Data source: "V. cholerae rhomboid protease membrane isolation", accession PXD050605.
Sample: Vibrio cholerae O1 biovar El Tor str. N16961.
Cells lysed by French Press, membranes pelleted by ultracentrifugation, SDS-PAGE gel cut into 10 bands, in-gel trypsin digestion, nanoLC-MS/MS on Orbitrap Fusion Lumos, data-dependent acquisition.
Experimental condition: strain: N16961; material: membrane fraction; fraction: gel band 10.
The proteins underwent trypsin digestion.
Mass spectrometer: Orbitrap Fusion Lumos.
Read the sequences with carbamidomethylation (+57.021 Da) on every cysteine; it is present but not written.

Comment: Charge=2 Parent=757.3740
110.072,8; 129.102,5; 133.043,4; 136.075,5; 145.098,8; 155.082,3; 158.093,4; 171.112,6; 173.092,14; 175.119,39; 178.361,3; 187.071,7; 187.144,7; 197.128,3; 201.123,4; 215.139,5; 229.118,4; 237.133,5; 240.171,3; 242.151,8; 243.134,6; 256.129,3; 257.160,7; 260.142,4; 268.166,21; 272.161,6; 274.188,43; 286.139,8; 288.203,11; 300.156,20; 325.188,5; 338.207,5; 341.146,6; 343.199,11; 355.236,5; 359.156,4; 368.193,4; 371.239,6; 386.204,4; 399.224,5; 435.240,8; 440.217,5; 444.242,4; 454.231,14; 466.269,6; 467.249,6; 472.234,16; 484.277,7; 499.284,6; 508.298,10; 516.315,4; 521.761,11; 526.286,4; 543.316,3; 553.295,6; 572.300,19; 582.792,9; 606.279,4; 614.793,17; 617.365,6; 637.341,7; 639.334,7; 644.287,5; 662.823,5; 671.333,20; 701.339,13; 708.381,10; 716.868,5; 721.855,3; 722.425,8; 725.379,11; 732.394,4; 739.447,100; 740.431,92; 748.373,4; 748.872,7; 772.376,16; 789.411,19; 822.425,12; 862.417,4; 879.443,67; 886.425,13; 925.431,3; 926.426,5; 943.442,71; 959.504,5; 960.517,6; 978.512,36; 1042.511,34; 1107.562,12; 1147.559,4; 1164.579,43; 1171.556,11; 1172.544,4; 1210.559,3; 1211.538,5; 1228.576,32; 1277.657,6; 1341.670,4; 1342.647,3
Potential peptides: {"ATIGEVGNAEHM(ox)LR": "99%"}
Chemical formula: C62H104N20O22S
Error: -1.3 ppm
Matched intensity: 61%
Bonds covered: 13 of 13
Source protein: Large ribosomal subunit protein uL2 (rplB, Q9KNY7)
Location: 190-203
Species: Vibrio cholerae
Order not shown by the fragments: none
Marked peaks: 110.072 (Imm-H) | 145.098 (a2) | 155.082 (b2-H2O) | 158.093 (y1-NH3) | 173.092 (b2) | 175.119 (y1) | 268.166 (b3-H2O) | 272.161 (int(TIG)) | 286.139 (int(GEV)) | 288.203 (y2) | 300.156 (int(IGE)) | 325.188 (b4-H2O) | 343.199 (b4) | 371.239 (y3-CH4SO) | 399.224 (int(IGEV)) | 435.240 (y3) | 454.231 (b5-H2O) | 472.234 (b5) | 508.298 (y4-CH4SO) | 521.761 (y9²⁺) | 553.295 (b6-H2O) | 572.300 (y4) | 582.792 (y11-CH4SO²⁺) | 606.279 (y11-NH3²⁺) | 614.793 (y11²⁺) | 637.341 (y5-CH4SO) | 639.334 (y12-CH4SO²⁺) | 662.823 (y12-NH3²⁺) | 671.333 (y12²⁺) | 701.339 (y5) | 708.381 (y6-CH4SO) | 721.855 (y13²⁺) | 725.379 (prec-CH4SO²⁺) | 748.373 (prec-H2O²⁺) | 748.872 (prec-NH3²⁺) | 772.376 (y6) | 822.425 (y7-CH4SO) | 879.443 (y8-CH4SO) | 886.425 (y7) | 925.431 (b10-NH3) | 926.426 (y8-NH3) | 943.442 (y8) | 978.512 (y9-CH4SO) | 1042.511 (y9) | 1107.562 (y10-CH4SO) | 1164.579 (y11-CH4SO) | 1171.556 (y10) | 1210.559 (y11-H2O) | 1211.538 (y11-NH3) | 1228.576 (y11) | 1277.657 (y12-CH4SO) | 1341.670 (y12)